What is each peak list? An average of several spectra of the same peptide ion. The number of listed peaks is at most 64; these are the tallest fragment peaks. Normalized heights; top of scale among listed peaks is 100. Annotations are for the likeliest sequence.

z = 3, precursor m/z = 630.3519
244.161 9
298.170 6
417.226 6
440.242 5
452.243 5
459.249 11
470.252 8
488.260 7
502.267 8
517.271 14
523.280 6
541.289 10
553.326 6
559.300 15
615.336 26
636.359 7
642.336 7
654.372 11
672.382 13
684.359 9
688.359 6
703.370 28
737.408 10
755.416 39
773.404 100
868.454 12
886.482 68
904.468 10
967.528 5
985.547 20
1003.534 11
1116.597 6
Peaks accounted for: 244.161 is y2, 298.170 is b3-H2O, 417.226 is b4, 459.249 is y5, 470.252 is b5-H2O, 488.260 is b5, 541.289 is b6-H2O, 559.300 is b6, 615.336 is y7, 654.372 is b7-H2O, 672.382 is b7, 684.359 is y8-H2O, 755.416 is b8-H2O, 773.404 is y9, 886.482 is y10, 904.468 is b9, 967.528 is y11-H2O, 985.547 is y11, 1003.534 is b10, 1116.597 is b11
Assignment: TTLTAALTMVLASVGGSAPK (prob. 0.99)
Mods: none; Molecular formula: C82H145N21O27S; Intensity explained: 78%; Backbone bonds with an ion: 10 of 19

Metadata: The sample comes from Zea mays. The data were collected using CID fragmentation.